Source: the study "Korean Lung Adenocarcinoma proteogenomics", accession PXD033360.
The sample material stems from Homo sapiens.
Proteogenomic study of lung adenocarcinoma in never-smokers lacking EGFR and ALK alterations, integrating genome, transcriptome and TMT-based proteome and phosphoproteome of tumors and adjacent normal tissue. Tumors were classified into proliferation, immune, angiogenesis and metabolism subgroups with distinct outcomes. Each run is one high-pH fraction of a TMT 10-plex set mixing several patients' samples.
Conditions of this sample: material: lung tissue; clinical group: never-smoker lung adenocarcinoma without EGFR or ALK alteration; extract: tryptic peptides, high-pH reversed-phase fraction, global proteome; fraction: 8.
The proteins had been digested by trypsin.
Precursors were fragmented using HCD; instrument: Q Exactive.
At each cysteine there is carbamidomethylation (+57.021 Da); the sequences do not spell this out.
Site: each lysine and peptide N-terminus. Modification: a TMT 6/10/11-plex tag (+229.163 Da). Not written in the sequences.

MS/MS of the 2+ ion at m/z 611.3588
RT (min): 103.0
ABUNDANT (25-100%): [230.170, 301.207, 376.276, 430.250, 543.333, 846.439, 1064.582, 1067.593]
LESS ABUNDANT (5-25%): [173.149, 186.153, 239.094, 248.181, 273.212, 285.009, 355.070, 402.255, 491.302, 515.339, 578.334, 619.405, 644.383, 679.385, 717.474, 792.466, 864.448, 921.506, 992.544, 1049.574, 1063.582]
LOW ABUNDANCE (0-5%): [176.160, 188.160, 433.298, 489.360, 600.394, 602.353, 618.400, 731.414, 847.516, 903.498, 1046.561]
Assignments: y1 +K at 376.276, y2 +D at 491.302, y3 +S at 578.334, y4 +T at 679.385, y5 +L at 792.466, y6 +E at 921.506, b1 +A at 301.207, b2 +E at 430.250, b3 +L at 543.333, b4 +T at 644.383, b5 +S at 731.414, b6 +D at 846.439, y6-H2O at 903.498, a1 at 273.212, a2 at 402.255, a3 at 515.339, p-H2O++ at 602.353, whole tag at 230.170
ID: AELTSDK (99%)
Mods: only the fixed ones
Theoretical neutral mass: 1220.7018 Da
Bond coverage: 6 of 6
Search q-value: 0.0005
Protein: Syndecan-2 (SDC2, P34741)
Location: 22-28
Taxon: Homo sapiens